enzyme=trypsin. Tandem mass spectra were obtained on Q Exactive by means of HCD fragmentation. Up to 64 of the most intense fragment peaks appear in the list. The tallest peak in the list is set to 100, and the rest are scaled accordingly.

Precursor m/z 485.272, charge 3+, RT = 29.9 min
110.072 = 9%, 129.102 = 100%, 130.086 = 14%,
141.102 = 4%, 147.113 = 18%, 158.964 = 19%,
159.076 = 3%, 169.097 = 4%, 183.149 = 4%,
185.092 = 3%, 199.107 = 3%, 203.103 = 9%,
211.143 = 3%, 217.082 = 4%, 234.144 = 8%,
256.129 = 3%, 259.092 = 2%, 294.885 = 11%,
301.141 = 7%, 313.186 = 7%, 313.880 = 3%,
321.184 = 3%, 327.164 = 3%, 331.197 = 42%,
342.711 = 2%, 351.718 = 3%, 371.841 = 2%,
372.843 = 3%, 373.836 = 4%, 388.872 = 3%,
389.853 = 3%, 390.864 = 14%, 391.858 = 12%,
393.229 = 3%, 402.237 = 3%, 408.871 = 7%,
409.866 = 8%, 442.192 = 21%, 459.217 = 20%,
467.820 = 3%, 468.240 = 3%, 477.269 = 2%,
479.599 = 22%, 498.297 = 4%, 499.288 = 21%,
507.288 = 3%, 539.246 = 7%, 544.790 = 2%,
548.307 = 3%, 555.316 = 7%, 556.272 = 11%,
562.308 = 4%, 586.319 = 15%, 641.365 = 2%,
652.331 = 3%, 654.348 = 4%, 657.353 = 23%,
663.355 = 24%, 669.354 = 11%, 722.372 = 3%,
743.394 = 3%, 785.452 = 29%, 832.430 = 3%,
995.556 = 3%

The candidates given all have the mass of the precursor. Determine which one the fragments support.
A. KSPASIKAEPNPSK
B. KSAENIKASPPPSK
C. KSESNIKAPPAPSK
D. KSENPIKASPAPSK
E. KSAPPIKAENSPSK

D = KSENPIKASPAPSK. Count of matched b and y ions: 7 for A, 6 for B, 9 for C, 17 for D and 6 for E.

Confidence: 99%
Fragment annotation:
y1-H2O: 129.102
y1-NH3: 130.086
int. PA-CO: 141.102
y1: 147.113
int. AS: 159.076
int. PA: 169.097
int. PI-CO: 183.149
int. SP: 185.092
b2-NH3: 199.107
int. PI: 211.143
int. SE: 217.082
y2: 234.144
int. ASP: 256.129
y3-H2O: 313.186
b3-H2O: 327.164
y3: 331.197
y8 2+: 393.229
y4: 402.237
b4-NH3: 442.192
b4: 459.217
precursor-NH3 3+: 479.599
y10 2+: 498.297
y5: 499.288
b5-NH3: 539.246
y11 2+: 555.316
b5: 556.272
b11 2+: 562.308
y6: 586.319
b6-NH3: 652.331
b13 2+: 654.348
y7: 657.353
y13 2+: 663.355
b6: 669.354
y8: 785.452